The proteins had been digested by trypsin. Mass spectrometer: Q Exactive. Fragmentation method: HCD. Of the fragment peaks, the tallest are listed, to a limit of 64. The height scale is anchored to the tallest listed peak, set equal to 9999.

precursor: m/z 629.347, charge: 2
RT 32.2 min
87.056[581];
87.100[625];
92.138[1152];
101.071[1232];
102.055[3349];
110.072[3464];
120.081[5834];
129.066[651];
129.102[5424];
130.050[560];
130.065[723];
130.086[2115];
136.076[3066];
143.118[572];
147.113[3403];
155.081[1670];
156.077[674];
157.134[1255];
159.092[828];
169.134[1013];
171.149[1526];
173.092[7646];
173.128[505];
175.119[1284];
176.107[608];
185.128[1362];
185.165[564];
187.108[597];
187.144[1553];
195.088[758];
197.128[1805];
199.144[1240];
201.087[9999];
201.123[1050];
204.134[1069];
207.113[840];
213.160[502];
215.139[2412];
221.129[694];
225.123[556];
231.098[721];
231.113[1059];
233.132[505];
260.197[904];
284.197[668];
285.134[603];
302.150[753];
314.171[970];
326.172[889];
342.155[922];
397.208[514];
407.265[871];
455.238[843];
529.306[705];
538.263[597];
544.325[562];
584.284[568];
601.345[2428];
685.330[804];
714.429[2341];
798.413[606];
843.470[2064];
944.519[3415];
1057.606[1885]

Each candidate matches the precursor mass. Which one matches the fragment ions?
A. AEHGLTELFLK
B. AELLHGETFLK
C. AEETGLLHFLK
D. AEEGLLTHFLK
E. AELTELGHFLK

Answer: E
The matched b and y ions number 6 for A, 8 for B, 7 for C, 7 for D and 12 for E.

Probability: 0.99
Ion assignments: 147.11 = y1 +K; 260.20 = y2 +L; 407.27 = y3 +F; 544.33 = y4 +H; 601.35 = y5 +G; 714.43 = y6 +L; 843.47 = y7 +E; 944.52 = y8 +T; 1057.61 = y9 +L; 529.31 = y9²⁺; 201.09 = b2 +AE; 314.17 = b3 +L; 129.10 = y1-H2O; 130.09 = y1-NH3; 397.21 = b4-H2O; 173.09 = a2; 187.14 = int LT-CO; 195.09 = int GH; 197.13 = int LT-H2O; 215.14 = int LT; 231.10 = int TE; 285.13 = int HF; 342.16 = int GHF; 455.24 = int LGHF; 102.06 = imm E; 110.07 = imm H; 120.08 = imm F